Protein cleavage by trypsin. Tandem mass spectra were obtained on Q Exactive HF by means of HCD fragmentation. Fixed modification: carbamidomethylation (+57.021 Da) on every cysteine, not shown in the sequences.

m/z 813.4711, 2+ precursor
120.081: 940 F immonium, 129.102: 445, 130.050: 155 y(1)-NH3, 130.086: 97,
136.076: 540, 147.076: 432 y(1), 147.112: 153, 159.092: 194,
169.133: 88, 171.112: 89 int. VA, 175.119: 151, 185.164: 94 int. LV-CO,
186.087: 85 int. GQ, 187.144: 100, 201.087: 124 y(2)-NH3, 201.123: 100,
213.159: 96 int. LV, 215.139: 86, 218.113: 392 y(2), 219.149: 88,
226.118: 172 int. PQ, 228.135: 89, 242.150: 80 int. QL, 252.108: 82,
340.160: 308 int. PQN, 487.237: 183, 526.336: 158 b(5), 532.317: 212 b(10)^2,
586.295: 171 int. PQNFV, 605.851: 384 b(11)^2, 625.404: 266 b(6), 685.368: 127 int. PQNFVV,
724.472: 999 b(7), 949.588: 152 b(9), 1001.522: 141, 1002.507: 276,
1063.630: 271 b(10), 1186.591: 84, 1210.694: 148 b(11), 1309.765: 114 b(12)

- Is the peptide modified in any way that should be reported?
  No.

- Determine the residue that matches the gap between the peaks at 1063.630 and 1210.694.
  Difference 147.064, in line with phenylalanine (F) (residue mass 147.068).

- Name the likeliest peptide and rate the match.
  KGQLVVVPQNFVVAQ
Confidence: 99%